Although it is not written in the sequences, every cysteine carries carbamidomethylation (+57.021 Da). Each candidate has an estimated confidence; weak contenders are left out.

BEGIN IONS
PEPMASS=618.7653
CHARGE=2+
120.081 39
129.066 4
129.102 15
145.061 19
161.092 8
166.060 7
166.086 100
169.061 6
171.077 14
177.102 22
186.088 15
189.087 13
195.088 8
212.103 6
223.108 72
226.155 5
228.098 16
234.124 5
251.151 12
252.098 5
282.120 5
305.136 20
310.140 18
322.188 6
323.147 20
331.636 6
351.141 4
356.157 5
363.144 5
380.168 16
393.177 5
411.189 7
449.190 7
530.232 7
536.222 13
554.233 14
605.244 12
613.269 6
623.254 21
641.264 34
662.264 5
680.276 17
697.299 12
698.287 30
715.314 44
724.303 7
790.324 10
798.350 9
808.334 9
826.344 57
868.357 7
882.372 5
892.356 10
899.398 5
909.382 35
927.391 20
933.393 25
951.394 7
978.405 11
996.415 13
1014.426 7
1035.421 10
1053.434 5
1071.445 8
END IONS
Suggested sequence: GQHGSSSGQTSGF
Confidence in the match: secure
Competing matches: none in contention
Mods: none | Molecular formula: C49H73N17O21 | Theoretical neutral mass: 1235.5167 Da | Intensity explained: 71% | Bonds covered: 10 of 12 | Protein's organism: Homo sapiens
Assignments: y_1 (166.086); y_2 (223.108); y_3 (310.140); y_4 (411.189); b_2 (186.088); b_3 (323.147); b_4 (380.168); b_6 (554.233); b_7 (641.264); b_8 (698.287); b_9 (826.344); b_10 (927.391); b_11 (1014.426); b_12 (1071.445); b_12++ (536.222); y_4-H2O (393.177); b_2-NH3 (169.061); b_3-H2O (305.136); b_4-NH3 (363.144); b_5-H2O (449.190); b_7-H2O (623.254); b_8-H2O (680.276); b_9-H2O (808.334); b_10-H2O (909.382); b_11-H2O (996.415); b_12-H2O (1053.434); a_7 (613.269); a_9 (798.350); a_10 (899.398); internal GS (145.061); internal TS-CO (161.092); internal TS-H2O (171.077); internal TS (189.087); internal HG (195.088); internal HGS (282.120); immonium F (120.081)

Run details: Material from Caenorhabditis elegans was analysed. Experimental condition: strain: syp-4::ha(ie29); gfp::cosa-1(meIs8); genotype: HA-tagged SYP-4, GFP-tagged COSA-1; material: meiotic nuclei from germline; time: young adult (48 hours after L1); medium: peptone-enriched nematode growth medium with E. coli OP50; treatment: bait: anti-HA antibody (SYP-4::HA); extract: anti-HA immunoprecipitation, in-gel digestion. The protease used was chymotrypsin.